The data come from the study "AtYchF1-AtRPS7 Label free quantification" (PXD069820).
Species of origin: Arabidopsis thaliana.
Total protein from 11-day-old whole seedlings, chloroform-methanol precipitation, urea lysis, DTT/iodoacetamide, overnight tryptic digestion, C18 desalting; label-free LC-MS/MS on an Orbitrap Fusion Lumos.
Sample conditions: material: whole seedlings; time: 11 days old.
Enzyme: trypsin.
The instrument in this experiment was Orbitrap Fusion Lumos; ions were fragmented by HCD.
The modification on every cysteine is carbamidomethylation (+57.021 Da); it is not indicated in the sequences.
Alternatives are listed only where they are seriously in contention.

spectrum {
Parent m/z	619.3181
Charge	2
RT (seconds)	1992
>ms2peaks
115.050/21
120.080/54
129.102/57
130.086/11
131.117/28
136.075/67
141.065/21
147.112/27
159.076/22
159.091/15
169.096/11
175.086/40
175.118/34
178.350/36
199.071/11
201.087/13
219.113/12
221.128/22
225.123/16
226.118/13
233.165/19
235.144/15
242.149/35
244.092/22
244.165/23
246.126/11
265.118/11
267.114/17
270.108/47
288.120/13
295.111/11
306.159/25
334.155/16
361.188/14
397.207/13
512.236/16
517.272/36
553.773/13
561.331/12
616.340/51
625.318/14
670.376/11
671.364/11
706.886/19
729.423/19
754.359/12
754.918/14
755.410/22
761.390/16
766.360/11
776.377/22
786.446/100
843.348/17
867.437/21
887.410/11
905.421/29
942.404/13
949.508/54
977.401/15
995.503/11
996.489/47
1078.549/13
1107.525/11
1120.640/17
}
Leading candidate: LQELEIDYSK
Est. probability: 0.99
Runners-up: none close
Modified residues: none; Monoisotopic mass: 1236.6238 Da; Backbone bonds with an ion: 7 of 9
Explained peaks: [(129.102, "y1-18"), (130.086, "y1-17"), (136.075, "immonium Y"), (147.112, "y1"), (225.123, "b2-17"), (242.149, "b2"), (397.207, "y3"), (512.236, "y4"), (553.773, "y9-18^2+"), (625.318, "y5"), (754.359, "y6"), (867.437, "y7"), (996.489, "y8"), (1107.525, "y9-17")]
Apparently also in the isolation window: ASEYGLVNIDR (2+, m/z 618.81): b2 159.076, y1 175.118, b3 288.120, y4 517.272, y5 616.340, y6 729.423, y7 786.446, y8 949.508, y9 1078.549